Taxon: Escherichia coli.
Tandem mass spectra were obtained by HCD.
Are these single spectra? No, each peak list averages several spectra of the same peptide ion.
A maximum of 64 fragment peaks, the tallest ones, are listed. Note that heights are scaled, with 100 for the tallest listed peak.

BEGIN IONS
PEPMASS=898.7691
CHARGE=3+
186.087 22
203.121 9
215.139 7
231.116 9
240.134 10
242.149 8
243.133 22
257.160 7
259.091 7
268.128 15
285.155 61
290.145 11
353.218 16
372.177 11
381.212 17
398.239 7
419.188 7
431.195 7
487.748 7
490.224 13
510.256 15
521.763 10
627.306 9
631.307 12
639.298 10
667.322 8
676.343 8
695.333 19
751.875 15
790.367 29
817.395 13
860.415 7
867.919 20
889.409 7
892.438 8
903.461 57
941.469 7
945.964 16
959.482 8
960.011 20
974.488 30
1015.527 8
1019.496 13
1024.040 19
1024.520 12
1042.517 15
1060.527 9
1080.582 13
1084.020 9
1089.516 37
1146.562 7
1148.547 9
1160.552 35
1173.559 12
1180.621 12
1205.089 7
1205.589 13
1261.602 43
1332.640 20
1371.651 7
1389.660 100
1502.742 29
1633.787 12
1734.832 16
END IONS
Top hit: QGVLEEFGVTMIGATADAIDK[Carboxymethyl]AEDR, 90%
Modified residues: carboxymethylation on K21
Formula: C114H184N30O43S
Intensity explained: 25%
Protein: Carbamoyl phosphate synthase large chain (carB, P00968)
Residues: 105-129
Taxon: Escherichia coli
Annotated peaks:
285.155	b3
186.087	b2
381.212	b4-NH3
268.128	b3-NH3
1042.517	b10-H2O
510.256	b5-NH3
490.224	y4
1173.559	b11-H2O
290.145	y2
372.177	int(LEE)
639.298	b6-NH3
1060.527	b10
242.149	int(IGA)
959.482	b9
398.239	b4
257.160	a3
941.469	b9-H2O
419.188	y3
860.415	b8